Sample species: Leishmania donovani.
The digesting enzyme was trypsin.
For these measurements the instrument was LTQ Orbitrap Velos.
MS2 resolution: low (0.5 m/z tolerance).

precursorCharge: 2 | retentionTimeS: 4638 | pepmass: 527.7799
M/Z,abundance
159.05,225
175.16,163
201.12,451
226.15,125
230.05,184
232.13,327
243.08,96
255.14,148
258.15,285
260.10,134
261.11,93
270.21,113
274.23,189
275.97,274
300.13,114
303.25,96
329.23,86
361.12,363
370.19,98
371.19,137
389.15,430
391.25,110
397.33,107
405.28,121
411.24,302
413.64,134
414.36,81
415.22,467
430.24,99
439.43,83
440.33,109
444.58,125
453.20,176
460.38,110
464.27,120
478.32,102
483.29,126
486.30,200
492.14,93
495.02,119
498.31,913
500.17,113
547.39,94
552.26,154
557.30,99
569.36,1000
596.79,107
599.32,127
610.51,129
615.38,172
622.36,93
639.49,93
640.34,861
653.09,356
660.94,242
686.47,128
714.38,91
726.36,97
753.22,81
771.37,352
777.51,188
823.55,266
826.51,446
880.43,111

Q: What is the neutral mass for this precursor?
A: 1053.545 Da, from (m/z − 1.00728) × 2.

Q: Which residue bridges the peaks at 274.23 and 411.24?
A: That is a gap of 137.01, so it matches histidine (H) (residue mass 137.06).

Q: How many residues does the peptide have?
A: A total of 9 residues.

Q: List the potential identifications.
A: DIWAASHVR (firm)

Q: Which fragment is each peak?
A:
mz,ion
569.36,y5
498.31,y4
640.34,y6
415.22,b3
201.12,a2
826.51,y7
411.24,y3
159.05,W immonium
486.30,b4
274.23,y2
175.16,y1
880.43,b8
557.30,b5
622.36,y6-H2O

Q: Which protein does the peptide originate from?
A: Uncharacterized protein (CGC20_35450, A0A3S7WRC9), residues 59 to 67 (other genes whose proteins hold it: 3).

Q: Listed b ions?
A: b3, b4, b5 and b8.

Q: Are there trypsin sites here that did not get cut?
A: No missed sites.

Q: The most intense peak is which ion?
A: The ion y5 gives the peak at m/z 569.36; it corresponds to the last 5 residues (ASHVR), charge 1+.